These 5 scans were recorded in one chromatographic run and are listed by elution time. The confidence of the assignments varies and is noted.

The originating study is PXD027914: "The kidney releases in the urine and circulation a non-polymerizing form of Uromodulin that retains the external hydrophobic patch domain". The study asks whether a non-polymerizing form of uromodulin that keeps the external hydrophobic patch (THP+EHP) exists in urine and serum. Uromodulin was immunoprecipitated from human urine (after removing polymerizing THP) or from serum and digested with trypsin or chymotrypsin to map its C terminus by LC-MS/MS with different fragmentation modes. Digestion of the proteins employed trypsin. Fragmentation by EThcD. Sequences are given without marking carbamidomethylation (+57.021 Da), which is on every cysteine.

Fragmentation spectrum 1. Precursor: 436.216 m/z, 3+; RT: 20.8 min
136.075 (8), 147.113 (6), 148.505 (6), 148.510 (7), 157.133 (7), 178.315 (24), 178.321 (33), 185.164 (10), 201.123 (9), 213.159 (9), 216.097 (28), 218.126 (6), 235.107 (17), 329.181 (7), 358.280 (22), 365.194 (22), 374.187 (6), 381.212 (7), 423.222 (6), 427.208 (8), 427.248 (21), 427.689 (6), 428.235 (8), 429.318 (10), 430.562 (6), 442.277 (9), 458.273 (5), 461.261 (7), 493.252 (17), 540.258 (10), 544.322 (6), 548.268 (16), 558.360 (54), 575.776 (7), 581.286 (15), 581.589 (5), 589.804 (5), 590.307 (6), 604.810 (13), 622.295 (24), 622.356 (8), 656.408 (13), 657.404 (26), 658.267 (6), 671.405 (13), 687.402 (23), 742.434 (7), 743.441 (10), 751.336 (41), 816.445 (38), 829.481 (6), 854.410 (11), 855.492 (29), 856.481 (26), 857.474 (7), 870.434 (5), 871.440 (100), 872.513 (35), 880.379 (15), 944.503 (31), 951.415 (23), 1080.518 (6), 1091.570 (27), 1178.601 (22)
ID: not identified

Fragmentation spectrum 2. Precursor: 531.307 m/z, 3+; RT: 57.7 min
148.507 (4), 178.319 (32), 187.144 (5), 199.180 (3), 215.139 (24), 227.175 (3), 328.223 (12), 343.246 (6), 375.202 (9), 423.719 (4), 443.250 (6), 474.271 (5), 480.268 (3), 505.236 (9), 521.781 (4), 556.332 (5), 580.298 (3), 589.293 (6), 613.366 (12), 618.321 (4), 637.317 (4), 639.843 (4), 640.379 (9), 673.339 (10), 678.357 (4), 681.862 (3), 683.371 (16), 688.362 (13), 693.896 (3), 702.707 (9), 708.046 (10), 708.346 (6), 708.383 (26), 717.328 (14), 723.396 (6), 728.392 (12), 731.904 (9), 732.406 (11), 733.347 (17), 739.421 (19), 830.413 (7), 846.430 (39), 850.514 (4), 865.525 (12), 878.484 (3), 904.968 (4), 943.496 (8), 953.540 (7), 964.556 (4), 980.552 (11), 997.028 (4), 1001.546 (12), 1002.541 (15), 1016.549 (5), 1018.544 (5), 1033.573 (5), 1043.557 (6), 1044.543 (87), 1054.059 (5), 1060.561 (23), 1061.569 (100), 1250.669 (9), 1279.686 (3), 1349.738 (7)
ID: no peptide assigned

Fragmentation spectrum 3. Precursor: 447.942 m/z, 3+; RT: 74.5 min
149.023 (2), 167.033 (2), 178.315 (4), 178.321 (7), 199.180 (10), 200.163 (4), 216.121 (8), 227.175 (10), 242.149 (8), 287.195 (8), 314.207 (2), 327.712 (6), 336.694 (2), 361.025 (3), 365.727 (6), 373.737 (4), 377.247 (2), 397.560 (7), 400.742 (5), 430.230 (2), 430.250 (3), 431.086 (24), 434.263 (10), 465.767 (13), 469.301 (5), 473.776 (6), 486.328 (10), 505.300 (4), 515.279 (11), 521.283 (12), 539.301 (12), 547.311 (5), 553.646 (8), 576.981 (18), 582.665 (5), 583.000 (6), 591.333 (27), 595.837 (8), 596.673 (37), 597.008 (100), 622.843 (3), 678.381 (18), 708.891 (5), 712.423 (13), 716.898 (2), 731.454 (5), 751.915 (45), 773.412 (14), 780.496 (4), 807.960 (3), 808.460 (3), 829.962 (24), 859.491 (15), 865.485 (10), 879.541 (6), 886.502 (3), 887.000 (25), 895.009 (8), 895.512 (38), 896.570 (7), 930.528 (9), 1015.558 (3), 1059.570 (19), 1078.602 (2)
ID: unassigned

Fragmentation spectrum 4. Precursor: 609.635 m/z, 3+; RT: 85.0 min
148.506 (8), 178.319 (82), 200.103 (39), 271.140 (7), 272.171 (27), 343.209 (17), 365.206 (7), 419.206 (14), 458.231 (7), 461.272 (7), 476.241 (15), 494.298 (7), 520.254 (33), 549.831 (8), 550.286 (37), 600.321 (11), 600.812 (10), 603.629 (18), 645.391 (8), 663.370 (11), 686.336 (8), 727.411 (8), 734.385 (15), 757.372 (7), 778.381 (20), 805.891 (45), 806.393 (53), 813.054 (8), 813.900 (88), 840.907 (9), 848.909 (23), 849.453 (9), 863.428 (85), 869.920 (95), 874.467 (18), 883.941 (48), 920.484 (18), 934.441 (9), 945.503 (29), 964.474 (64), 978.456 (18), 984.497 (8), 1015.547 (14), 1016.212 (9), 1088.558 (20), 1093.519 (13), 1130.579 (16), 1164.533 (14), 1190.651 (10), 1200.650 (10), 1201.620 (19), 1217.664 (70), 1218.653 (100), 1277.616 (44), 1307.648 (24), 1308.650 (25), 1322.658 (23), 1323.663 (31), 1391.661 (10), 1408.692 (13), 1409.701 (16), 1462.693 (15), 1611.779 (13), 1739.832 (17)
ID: no reliable match
Several fragments fit a peptide of similar m/z: ADLDSALANLSK [z=2] - 461.272 y4, 645.391 y6, 686.336 b7, 757.372 b8, 984.497 b10

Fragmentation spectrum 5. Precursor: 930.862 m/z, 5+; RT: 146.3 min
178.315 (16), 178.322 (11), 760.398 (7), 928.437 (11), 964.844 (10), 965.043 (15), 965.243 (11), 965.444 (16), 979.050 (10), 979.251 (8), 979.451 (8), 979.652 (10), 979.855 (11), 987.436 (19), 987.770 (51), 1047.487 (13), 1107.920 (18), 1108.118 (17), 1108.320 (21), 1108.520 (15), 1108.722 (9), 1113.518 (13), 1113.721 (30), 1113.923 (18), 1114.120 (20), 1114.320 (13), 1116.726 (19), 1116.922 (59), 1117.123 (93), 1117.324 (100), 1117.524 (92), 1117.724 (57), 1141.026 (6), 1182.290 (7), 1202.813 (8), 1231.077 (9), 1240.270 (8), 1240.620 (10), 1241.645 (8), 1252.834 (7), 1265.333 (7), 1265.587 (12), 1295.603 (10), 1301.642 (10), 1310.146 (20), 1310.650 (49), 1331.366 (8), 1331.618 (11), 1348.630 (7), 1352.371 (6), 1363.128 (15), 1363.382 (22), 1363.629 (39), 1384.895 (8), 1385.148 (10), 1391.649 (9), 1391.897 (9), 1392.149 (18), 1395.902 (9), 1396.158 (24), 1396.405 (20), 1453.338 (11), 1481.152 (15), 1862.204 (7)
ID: not identified